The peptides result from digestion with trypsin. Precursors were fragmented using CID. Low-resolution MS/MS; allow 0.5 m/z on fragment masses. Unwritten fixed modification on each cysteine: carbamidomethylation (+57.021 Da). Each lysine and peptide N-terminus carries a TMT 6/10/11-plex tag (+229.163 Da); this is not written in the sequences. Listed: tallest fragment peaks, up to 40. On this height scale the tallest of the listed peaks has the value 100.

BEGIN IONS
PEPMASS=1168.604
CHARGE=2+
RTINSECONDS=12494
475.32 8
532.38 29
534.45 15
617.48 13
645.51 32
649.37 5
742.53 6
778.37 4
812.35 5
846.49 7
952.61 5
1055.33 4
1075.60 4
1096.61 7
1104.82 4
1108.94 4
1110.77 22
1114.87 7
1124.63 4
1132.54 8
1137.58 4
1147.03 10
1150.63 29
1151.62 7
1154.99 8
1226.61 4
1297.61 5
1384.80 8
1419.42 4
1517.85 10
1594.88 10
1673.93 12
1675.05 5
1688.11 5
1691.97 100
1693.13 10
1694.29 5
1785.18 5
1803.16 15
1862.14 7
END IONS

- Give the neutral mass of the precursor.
  The expression (m/z − 1.00728) × 2 evaluates to 2335.193 Da.

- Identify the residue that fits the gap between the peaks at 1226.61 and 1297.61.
  The observed gap, 71.00, agrees with the residue mass of alanine (A), 71.04.

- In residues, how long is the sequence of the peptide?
  20 amino acid residues.

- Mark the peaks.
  [(534.45, "y4+"), (649.37, "y5+"), (778.37, "y6+"), (1226.61, "y10+"), (1297.61, "y11+"), (1384.80, "y12+"), (1594.88, "y14+"), (1691.97, "y15+"), (846.49, "y15++"), (1862.14, "y17+"), (475.32, "b3+"), (532.38, "b4+"), (645.51, "b5+"), (742.53, "b6+"), (952.61, "b8+"), (1110.77, "b10+"), (1688.11, "b15+"), (1803.16, "b16+"), (1673.93, "y15-H2O+"), (1785.18, "b16-H2O+"), (617.48, "a5+"), (1675.05, "y15-H2O+ isotope"), (1693.13, "y15+ isotope")]

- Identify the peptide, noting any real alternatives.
  SSAGLPPLSATSFLEDLMDR 99%

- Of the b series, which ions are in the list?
  b3, b4, b5, b6, b8, b10, b15 and b16.

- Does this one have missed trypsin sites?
  No missed sites.

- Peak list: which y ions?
  y4, y5, y6, y10, y11, y12, y14, y15 and y17.

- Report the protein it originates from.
  Metal cation symporter ZIP14 (Slc39a14, Q75N73), residues 29 to 48.